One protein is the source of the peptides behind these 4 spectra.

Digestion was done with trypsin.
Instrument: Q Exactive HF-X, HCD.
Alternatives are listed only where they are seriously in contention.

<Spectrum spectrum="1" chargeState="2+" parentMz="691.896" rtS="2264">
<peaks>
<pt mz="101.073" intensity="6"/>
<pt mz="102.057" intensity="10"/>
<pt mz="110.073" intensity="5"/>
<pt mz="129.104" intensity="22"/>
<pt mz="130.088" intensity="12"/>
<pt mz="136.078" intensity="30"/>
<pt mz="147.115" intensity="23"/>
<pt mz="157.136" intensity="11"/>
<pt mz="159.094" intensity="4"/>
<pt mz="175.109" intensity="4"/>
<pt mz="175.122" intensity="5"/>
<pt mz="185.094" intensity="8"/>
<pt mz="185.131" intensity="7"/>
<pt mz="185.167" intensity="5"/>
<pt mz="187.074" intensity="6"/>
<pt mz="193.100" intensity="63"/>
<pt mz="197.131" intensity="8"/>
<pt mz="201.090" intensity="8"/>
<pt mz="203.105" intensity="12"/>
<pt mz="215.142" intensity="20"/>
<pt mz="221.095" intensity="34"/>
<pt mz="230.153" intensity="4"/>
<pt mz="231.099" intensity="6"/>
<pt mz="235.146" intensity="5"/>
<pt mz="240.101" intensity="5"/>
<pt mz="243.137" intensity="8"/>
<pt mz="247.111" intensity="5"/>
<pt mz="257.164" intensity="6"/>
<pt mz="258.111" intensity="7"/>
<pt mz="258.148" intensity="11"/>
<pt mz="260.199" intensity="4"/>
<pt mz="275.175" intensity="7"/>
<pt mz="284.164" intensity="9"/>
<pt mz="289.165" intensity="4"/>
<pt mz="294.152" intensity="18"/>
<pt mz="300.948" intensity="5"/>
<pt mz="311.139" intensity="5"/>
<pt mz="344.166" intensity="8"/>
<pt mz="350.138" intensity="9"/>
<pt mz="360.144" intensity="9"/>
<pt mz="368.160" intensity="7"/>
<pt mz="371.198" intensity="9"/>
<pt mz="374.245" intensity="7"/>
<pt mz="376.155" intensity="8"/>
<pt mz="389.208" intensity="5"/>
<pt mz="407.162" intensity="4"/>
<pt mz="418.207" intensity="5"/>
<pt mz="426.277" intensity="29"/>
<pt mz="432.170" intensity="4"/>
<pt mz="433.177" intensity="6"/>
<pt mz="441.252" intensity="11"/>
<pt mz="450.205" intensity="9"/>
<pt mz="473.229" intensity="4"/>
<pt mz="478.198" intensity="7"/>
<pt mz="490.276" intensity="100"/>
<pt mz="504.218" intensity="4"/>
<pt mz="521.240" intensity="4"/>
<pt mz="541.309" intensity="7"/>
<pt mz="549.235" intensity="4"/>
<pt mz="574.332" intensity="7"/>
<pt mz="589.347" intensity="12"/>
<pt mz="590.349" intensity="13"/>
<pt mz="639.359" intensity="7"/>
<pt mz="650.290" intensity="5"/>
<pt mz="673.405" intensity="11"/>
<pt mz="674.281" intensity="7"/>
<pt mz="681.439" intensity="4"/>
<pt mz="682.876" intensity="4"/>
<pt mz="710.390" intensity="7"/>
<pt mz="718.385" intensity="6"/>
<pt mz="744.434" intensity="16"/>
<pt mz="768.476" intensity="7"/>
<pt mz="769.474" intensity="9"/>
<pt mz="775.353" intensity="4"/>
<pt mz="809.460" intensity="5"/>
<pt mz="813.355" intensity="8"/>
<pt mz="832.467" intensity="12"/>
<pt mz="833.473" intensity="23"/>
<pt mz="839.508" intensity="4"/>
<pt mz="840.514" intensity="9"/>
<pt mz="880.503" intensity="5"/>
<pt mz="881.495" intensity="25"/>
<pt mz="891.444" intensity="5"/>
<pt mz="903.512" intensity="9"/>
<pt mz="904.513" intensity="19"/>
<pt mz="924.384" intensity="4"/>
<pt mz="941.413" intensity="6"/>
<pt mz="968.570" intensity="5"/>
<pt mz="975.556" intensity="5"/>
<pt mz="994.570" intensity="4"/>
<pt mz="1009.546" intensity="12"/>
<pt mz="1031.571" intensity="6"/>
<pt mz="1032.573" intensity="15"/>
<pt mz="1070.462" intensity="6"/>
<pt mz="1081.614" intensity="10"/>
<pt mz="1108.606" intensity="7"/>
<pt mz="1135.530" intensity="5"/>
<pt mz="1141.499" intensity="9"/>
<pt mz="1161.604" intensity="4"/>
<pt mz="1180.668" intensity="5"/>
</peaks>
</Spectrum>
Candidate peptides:
1) TTVSLHAVAEVQK - 99%
Fragment annotation: 881.495 -> y(8)+, 147.115 -> y(1)+, 129.104 -> y(1)-H2O+, 744.434 -> y(7)+, 1009.546 -> b(10)+, 130.088 -> y(1)-NH3+, 203.105 -> b(2)+, 673.405 -> y(6)+, 258.148 -> y(2)-NH3+, 441.252 -> y(8)++, 1081.614 -> y(10)+, 102.057 -> imm E, 371.198 -> b(4)-H2O+, 284.164 -> b(3)-H2O+, 185.094 -> b(2)-H2O+, 1108.606 -> b(11)+, 574.332 -> y(5)+, 710.390 -> b(7)+, 374.245 -> y(3)+, 275.175 -> y(2)+, 541.309 -> y(10)++, 639.359 -> b(6)+, 257.164 -> y(2)-H2O+, 101.073 -> imm Q, 110.073 -> imm H, 809.460 -> b(8)+, 880.503 -> b(9)+, 389.208 -> b(4)+, 1180.668 -> y(11)+, 175.109 -> a(2)+, 994.570 -> y(9)+

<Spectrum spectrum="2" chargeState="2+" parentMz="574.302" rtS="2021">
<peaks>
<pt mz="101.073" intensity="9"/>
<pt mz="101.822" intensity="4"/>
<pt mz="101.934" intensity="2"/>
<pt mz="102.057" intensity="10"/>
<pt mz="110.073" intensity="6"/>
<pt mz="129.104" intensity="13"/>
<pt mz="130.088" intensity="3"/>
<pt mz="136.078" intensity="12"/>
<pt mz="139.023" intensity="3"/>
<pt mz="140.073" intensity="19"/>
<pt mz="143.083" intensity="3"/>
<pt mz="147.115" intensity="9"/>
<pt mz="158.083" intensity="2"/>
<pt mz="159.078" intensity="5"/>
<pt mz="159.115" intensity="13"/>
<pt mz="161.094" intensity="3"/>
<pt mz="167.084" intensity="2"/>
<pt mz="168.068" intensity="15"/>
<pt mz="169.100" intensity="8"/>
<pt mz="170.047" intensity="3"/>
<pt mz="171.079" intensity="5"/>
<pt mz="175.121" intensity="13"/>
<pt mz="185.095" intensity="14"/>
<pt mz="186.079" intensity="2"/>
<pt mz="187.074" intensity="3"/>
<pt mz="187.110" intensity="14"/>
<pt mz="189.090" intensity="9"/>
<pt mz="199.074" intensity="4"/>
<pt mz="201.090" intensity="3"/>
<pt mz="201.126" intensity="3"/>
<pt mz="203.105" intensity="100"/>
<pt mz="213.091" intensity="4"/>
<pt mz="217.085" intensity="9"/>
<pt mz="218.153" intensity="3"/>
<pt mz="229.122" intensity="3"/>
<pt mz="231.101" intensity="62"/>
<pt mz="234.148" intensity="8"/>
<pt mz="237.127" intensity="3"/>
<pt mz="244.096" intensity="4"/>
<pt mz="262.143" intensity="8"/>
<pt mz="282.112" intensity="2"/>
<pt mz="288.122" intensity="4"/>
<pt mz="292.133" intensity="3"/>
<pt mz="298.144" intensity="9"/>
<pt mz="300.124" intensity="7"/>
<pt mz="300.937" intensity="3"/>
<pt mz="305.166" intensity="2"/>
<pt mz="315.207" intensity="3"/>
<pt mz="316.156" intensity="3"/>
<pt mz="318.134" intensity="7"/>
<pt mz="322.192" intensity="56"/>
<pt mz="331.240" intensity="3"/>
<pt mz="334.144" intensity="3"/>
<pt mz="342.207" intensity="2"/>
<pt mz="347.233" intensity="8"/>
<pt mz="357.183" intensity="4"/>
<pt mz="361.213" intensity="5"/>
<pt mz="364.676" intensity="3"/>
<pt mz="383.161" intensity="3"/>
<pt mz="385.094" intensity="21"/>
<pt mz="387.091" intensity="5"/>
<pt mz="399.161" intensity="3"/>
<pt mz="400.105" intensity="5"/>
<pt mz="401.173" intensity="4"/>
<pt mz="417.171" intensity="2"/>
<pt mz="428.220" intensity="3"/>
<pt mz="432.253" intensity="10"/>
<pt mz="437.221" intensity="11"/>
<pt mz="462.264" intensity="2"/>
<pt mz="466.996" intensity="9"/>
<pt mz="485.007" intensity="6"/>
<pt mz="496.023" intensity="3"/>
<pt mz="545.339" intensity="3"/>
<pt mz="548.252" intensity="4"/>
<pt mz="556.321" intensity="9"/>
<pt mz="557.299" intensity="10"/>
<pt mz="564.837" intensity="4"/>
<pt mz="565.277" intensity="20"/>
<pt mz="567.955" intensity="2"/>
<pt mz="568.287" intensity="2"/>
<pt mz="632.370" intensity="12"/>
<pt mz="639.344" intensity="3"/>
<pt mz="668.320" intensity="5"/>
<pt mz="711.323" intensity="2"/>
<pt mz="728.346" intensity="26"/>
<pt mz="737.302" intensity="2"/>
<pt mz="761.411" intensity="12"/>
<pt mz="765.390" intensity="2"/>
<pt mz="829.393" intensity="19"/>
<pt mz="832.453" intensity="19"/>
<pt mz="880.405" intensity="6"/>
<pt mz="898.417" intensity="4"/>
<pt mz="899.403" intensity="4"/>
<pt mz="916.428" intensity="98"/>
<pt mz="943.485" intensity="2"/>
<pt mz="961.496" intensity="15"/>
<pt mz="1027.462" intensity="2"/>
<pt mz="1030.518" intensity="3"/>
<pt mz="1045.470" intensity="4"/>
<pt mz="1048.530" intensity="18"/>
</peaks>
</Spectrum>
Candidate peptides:
1) VSEAESIAVDK - 99%
Fragment annotation: 832.453 -> y(8)+, 1048.530 -> y(10)+, 961.496 -> y(9)+, 187.110 -> b(2)+, 159.115 -> a(2)+, 129.104 -> y(1)-H2O+, 761.411 -> y(7)+, 632.370 -> y(6)+, 432.253 -> y(4)+, 102.057 -> imm E, 298.144 -> b(3)-H2O+, 147.115 -> y(1)+, 262.143 -> y(2)+, 169.100 -> b(2)-H2O+, 361.213 -> y(3)+, 545.339 -> y(5)+, 130.088 -> y(1)-NH3+, 316.156 -> b(3)+, 1030.518 -> y(10)-H2O+, 943.485 -> y(9)-H2O+
Likely interfering peptide: TESTYQDFR/2 at m/z 573.77, with 175.121 -> y(1)+, 231.101 -> b(2)+, 318.134 -> b(3)+, 322.192 -> y(2)+, 437.221 -> y(3)+, 565.277 -> y(4)+, 728.346 -> y(5)+, 829.393 -> y(6)+, 916.428 -> y(7)+, 1045.470 -> y(8)+

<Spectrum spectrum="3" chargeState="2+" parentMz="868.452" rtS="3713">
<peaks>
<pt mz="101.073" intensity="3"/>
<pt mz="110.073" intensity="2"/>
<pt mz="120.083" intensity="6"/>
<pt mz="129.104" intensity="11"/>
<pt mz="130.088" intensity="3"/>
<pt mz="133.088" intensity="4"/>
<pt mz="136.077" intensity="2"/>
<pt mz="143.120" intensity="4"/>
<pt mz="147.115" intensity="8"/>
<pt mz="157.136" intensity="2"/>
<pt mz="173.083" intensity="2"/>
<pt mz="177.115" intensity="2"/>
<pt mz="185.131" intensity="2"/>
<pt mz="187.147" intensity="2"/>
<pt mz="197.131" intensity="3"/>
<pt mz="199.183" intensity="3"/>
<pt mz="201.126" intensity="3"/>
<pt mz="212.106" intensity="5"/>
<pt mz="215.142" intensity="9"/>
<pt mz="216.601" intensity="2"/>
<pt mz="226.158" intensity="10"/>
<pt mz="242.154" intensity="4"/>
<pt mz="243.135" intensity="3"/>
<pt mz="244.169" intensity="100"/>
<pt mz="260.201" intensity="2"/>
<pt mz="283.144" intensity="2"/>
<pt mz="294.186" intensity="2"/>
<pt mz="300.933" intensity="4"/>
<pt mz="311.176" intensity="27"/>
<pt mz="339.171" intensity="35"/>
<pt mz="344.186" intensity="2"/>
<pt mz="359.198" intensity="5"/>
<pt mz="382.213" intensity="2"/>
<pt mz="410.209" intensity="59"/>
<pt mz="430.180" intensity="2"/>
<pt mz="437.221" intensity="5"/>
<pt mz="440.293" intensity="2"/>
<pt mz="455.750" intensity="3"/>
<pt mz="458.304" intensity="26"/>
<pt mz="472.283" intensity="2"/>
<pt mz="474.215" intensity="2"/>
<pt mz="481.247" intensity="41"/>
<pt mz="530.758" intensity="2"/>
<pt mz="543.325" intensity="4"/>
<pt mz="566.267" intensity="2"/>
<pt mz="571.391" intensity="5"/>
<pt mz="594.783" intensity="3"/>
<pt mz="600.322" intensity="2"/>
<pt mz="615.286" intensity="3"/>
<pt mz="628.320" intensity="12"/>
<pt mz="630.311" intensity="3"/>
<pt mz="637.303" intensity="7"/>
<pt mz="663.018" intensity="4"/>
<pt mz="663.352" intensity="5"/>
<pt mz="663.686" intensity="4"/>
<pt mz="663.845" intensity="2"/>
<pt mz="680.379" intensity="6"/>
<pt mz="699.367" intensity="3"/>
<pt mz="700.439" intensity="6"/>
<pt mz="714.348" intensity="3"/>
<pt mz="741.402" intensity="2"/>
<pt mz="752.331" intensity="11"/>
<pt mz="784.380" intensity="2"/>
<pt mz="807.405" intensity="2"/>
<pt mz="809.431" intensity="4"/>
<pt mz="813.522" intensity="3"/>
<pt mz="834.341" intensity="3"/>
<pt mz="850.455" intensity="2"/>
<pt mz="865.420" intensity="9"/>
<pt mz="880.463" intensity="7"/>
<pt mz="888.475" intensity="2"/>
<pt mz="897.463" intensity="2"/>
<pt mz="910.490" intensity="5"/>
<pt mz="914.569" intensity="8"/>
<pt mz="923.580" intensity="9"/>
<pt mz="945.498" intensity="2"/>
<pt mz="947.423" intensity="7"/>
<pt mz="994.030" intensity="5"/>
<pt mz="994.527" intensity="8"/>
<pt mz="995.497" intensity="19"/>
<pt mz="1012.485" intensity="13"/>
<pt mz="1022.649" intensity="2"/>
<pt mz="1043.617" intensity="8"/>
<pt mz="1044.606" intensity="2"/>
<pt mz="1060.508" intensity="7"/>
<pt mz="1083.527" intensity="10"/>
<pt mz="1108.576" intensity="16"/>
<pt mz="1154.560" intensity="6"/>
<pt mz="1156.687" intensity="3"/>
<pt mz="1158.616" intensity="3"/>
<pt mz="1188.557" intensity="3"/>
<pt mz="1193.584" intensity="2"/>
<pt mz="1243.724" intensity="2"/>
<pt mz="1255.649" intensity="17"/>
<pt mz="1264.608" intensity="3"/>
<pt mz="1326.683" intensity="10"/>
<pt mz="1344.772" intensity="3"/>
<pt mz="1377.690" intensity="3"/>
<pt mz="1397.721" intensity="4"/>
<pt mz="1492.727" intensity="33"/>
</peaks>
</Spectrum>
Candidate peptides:
1) (-17.03)-QGGIAAFIDAEHALDPK - 99%
Fragment annotation: 244.169 -> y(2)+, 410.209 -> b(5)+, 481.247 -> b(6)+, 339.171 -> b(4)+, 1492.727 -> b(15)+, 311.176 -> a(4)+, 995.497 -> y(9)+, 1255.649 -> y(11)+, 1108.576 -> y(10)+, 628.320 -> b(7)+, 129.104 -> y(1)-H2O+, 1326.683 -> y(12)+, 226.158 -> y(2)-H2O+, 147.115 -> y(1)+, 880.463 -> y(8)+, 680.379 -> y(6)+, 120.083 -> imm F, 359.198 -> y(3)+, 437.221 -> internal HALD, 663.352 -> y(6)-NH3+, 242.154 -> internal GIA, 543.325 -> y(5)+, 809.431 -> y(7)+, 1397.721 -> y(13)+, 101.073 -> imm Q, 699.367 -> y(13)++, 1264.608 -> b(13)+, 1377.690 -> b(14)+, 130.088 -> y(1)-NH3+, 1193.584 -> b(12)+, 663.845 -> y(12)++, 382.213 -> a(5)+, 472.283 -> y(4)+, 741.402 -> b(8)+, 185.131 -> internal IA, 600.322 -> a(7)+, 157.136 -> internal IA-CO, 110.073 -> imm H

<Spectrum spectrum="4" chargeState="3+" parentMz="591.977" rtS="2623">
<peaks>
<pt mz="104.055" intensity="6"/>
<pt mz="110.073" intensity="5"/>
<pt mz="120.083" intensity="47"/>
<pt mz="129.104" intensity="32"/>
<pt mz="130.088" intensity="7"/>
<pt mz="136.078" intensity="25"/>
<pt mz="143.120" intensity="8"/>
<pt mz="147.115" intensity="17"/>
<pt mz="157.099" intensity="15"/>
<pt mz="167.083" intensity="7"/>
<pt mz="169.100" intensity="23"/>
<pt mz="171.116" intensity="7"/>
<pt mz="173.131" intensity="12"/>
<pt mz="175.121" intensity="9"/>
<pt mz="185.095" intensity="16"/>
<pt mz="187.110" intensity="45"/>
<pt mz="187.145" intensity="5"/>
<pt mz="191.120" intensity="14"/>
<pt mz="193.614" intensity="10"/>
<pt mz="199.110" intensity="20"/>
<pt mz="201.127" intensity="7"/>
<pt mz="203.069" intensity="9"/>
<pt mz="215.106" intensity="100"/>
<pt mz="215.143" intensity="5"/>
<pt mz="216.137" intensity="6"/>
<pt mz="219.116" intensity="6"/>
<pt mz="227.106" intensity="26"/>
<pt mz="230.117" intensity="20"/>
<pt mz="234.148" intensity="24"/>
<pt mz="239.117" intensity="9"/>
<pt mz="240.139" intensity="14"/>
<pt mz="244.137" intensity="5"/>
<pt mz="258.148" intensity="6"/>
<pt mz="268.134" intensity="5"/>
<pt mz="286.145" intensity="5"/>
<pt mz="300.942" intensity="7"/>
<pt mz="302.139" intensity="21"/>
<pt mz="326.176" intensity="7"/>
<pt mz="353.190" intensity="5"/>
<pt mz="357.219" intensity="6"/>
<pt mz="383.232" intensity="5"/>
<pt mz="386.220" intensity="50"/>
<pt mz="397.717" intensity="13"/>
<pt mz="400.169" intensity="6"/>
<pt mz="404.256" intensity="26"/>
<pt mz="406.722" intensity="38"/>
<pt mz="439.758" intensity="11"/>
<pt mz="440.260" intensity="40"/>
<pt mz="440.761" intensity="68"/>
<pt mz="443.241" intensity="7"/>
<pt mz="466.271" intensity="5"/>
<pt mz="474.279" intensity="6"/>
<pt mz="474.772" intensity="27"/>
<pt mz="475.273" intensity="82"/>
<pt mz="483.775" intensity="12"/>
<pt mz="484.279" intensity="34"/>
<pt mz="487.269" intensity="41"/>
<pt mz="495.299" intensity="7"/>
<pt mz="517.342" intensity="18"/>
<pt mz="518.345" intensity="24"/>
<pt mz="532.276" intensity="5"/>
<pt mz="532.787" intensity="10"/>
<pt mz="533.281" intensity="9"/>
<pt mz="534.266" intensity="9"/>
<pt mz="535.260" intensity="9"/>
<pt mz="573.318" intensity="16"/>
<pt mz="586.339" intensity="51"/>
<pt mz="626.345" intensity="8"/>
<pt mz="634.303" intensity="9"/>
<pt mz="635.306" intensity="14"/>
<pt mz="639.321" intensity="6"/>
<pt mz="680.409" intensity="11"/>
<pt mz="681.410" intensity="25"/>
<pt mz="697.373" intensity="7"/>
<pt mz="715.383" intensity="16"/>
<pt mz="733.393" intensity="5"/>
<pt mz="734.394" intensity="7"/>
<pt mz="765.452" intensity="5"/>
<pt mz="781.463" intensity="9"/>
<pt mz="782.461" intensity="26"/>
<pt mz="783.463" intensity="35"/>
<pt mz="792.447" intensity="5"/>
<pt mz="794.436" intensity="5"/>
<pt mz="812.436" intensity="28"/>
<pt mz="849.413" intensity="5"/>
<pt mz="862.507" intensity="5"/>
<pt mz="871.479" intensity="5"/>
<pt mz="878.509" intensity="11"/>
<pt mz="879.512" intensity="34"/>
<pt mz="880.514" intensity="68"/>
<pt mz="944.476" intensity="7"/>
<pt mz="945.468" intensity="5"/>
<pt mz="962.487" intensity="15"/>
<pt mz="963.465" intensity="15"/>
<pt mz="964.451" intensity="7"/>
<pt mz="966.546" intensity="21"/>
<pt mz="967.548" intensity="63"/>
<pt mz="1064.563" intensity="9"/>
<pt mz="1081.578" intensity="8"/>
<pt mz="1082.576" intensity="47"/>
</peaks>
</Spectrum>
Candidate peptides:
1) EKVGVMFGNPEVTPGGR - 99%
Fragment annotation: 586.339 -> y(6)+, 386.220 -> y(4)+, 120.083 -> imm F, 487.269 -> y(5)+, 406.722 -> y(8)++, 812.436 -> y(8)+, 199.110 -> b(4)-NH3++, 715.383 -> y(7)+, 962.487 -> b(9)+, 240.139 -> b(2)-H2O+, 397.717 -> y(8)-H2O++, 193.614 -> y(4)++, 175.121 -> y(1)+, 626.345 -> b(6)-H2O+, 697.373 -> y(7)-H2O+, 495.299 -> b(5)-H2O+, 326.176 -> internal PEV, 944.476 -> b(9)-H2O+, 104.055 -> imm M, 258.148 -> b(2)+, 357.219 -> b(3)+, 945.468 -> b(9)-NH3+, 244.137 -> y(5)++

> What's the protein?
Protein RecA (recA, A0AAW9K4X1, Carnobacterium maltaromaticum).

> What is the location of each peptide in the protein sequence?
TTVSLHAVAEVQK (72-84), QGGIAAFIDAEHALDPK (85-101), EKVGVMFGNPEVTPGGR (196-212), VSEAESIAVDK (352-362).

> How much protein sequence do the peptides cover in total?
Together they cover 58 out of 384 residues (15%).